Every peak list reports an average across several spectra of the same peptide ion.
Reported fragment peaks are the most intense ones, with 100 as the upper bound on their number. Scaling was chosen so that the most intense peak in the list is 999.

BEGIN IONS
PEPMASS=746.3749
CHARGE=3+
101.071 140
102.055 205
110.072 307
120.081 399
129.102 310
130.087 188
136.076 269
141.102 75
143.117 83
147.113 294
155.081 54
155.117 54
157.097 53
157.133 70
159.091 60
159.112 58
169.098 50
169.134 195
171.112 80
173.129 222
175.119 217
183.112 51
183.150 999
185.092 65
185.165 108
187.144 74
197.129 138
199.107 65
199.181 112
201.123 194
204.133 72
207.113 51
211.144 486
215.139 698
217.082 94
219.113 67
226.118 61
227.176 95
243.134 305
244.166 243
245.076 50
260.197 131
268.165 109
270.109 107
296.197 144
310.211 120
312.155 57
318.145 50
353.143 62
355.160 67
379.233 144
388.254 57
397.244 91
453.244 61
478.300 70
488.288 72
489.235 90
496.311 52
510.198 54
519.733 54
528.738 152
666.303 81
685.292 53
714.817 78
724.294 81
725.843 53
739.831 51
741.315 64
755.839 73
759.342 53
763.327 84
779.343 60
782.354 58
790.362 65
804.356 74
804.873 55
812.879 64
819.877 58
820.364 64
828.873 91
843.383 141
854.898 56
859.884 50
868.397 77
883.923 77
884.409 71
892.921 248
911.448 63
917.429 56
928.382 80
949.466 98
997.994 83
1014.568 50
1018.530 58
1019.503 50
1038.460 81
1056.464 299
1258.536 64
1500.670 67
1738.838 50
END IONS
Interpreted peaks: 147.113 (y1 +K), 260.197 (y2 +L), 388.254 (y3 +Q), 1056.464 (y8), 528.738 (y8^2), 1258.536 (y10 +SD), 843.383 (y14^2), 892.921 (y15^2 +V), 949.466 (y16^2 +I), 997.994 (y17^2 +P), 243.134 (b2 +LE), 129.102 (y1-18), 130.087 (y1-17), 685.292 (y5-17), 1038.460 (y8-18), 519.733 (y8-18^2), 883.923 (y15-18^2), 884.409 (y15-17^2), 215.139 (a2), 310.211 (internal PIV), 355.160 (internal PEQ), 397.244 (internal PIVS), 496.311 (internal PIVSV), 101.071 (imm. Q), 102.055 (imm. E), 120.081 (imm. F)
Candidate: LEPIVSVLQSDPEQFEQLK and a potassium ion in place of a proton (+37.956 Da), position not fixed by the fragments (99%)
Protein match: Chromosome partition protein MukB (mukB, P22523)
Location: 922-940
Species: Escherichia coli

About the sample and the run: The sample comes from Escherichia coli. How were the ions fragmented? By HCD.